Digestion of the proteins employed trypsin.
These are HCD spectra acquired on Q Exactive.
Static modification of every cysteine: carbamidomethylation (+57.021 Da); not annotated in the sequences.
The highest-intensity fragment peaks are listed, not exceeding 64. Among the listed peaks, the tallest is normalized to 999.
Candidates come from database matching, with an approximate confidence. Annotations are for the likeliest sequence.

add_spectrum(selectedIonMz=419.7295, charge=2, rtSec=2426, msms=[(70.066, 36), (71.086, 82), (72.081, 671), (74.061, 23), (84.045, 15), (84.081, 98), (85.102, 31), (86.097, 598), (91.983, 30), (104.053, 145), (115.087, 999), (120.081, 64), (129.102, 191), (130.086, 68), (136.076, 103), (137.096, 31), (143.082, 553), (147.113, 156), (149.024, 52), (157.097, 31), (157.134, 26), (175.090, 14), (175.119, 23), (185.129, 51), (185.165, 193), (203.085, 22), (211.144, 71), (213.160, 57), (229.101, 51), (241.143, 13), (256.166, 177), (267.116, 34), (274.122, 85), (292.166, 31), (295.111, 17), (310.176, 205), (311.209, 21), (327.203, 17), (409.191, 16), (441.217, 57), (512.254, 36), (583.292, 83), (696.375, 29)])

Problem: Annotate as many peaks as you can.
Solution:
y1 +K 147.113
y2 +Y 310.176
y3 +M 441.217
y4 +A 512.254
y5 +A 583.292
y6 +L 696.375
b1 +[Carbamyl]-V 143.082
b2 +L 256.166
b3 +A 327.203
y1-18 129.102
y1-17 130.086
y2-18 292.166
a1 115.087
int LA-28 157.134
int AM-28 175.090
int LA 185.129
int AM 203.085
int MY-28 267.116
int AAM 274.122
int MY 295.111
imm V 72.081
imm K-17 84.081
imm L/I 86.097
imm M 104.053
imm Y 136.076

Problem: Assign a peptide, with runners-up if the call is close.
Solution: [Carbamyl]-VLAAMYK [90%]

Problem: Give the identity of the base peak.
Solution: The peak at m/z 115.087 is a1: the first residue (V), charge 1+, minus CO.

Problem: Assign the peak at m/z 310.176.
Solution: The ion at m/z 310.176 is y2, corresponding to the last 2 residues (YK), charge 1+.

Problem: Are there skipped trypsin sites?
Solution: No site was missed.